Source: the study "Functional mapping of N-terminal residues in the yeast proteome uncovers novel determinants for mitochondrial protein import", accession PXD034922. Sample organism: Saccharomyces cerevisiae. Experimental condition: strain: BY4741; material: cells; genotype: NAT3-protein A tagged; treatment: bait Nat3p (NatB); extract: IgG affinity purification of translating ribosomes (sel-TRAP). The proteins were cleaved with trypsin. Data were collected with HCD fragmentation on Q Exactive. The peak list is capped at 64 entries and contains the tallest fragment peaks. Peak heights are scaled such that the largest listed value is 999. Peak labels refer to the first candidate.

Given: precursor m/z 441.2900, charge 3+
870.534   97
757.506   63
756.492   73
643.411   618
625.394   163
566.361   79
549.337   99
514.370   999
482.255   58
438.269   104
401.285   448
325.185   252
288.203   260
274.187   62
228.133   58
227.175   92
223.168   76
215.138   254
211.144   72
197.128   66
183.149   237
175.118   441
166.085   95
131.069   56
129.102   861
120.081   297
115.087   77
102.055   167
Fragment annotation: y1 +R 175.118; y2 +L 288.203; y3 +L 401.285; y4 +I 514.370; y5 +E 643.411; y6 +I 756.492; y7 +N 870.534; b5 566.361; y5-H2O 625.394; b5-NH3 549.337; internal-PL-CO 183.149; internal-PL 211.144; internal-IL 227.175; internal-LN 228.133; internal-PLN 325.185; internal-PLNI 438.269; imm. E 102.055
Best hit: LKPLNIEILLR (0.98)
Molecular formula: C62H112N16O15
Theoretical neutral mass: 1320.8493 Da
Share of listed intensity explained: 68%
Order not shown by the fragments: L1-L4